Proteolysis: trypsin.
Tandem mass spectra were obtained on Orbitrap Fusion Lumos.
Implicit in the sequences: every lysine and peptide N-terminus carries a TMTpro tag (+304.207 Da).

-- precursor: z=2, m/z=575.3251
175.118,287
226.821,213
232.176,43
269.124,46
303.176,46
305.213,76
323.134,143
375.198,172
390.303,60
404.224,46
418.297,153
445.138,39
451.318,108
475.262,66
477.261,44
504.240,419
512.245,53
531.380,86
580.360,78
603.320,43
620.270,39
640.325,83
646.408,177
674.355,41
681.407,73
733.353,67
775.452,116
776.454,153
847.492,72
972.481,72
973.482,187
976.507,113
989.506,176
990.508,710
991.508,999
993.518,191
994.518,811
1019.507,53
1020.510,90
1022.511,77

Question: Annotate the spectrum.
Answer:
- y1, 175.118
- y3, 375.198
- y4, 504.240
- b1, 418.297
- b2, 531.380
- b3, 646.408
- b4, 775.452
- a1, 390.303
- whole tag, 305.213

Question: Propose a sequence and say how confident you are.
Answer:
1. LLDEAER (confident, 98%)

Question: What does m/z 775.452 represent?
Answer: The peak at m/z 775.452 is the ion b4, which here means the first 4 residues (LLDE), charge 1+.

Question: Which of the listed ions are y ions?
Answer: y1, y3 and y4.